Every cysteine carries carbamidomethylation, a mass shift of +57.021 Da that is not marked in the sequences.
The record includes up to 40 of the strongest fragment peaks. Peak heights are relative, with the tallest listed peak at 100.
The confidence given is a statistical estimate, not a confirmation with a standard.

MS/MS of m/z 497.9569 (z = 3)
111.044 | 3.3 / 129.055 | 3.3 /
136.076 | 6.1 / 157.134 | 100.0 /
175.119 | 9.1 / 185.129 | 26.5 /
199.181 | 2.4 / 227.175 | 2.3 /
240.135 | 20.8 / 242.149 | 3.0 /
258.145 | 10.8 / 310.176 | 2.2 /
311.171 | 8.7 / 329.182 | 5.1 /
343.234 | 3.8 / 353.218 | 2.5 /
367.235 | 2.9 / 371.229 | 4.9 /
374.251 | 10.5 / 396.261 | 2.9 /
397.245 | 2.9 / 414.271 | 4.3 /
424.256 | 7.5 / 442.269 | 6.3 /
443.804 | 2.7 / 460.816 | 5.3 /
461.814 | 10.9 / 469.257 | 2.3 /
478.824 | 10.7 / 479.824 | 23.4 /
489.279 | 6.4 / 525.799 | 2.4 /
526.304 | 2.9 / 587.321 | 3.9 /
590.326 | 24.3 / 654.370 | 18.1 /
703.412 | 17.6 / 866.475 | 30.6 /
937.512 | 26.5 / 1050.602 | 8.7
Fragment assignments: 175.119 y1, 374.251 y3, 489.279 y4, 590.326 y5, 703.412 y6, 866.475 y7, 937.512 y8, 469.257 y8++, 1050.602 y9, 525.799 y9++, 654.370 y12++, 185.129 b2, 242.149 b3, 329.182 b4, 442.269 b5, 311.171 b4-H2O, 424.256 b5-H2O, 157.134 a2, 414.271 a5, 199.181 internal IL-CO, 227.175 internal IL, 240.135 internal LGS-H2O, 258.145 internal LGS, 371.229 internal LGSI, 136.076 Y immonium, 526.304 y9++ M+1
First choice: ALGSILAYLTDAKR
ID confidence: near certain, 99%
Mods: none
Chemical formula: C67H114N18O20
Mass error: +2.1 ppm
Backbone bonds with an ion: 11 of 13
Source protein: Paladin (PALD1, Q9ULE6)
Protein positions: 524-537
Protein's organism: Homo sapiens
Precursor neutral mass: 1490.849 Da
Order not fixed by the main ion series: A1-L2, A12-K13

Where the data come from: This sample is of Homo sapiens origin. Proteolytic enzyme: trypsin. Fragmented using HCD.